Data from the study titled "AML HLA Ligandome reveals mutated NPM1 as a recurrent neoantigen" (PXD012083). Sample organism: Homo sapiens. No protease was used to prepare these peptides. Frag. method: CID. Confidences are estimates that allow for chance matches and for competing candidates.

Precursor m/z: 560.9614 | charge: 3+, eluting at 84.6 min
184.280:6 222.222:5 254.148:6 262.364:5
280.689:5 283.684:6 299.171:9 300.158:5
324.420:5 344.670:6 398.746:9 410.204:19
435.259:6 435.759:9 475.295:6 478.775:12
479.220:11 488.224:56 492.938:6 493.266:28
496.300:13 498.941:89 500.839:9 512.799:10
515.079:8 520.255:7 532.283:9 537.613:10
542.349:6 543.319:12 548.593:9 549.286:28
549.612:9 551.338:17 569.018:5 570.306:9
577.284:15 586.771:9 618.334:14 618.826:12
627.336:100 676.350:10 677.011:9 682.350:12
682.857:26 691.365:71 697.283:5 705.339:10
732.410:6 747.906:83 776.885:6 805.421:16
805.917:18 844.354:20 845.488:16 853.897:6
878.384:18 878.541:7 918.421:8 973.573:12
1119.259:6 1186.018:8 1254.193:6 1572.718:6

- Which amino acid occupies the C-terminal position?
  K = lysine.

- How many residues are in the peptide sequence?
  Peptide length = 14 residues.

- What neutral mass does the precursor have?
  Multiplying (m/z − 1.00728) by 3 gives a neutral mass of 1679.862 Da.

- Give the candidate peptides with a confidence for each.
  ADLQNDEVAFRKFK (0.99)

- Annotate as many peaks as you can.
  * 398.746 = y6++
* 512.799 = y8++ +EV
* 627.336 = y10++ +ND
* 691.365 = y11++ +Q
* 747.906 = y12++ +L
* 498.941 = y12+++
* 805.421 = y13++ +D
* 300.158 = b3+ +ADL
* 618.334 = y10-H2O++
* 618.826 = y10-NH3++
* 682.857 = y11-NH3++
* 410.204 = b4-H2O+
* 805.917 = y13++ isotope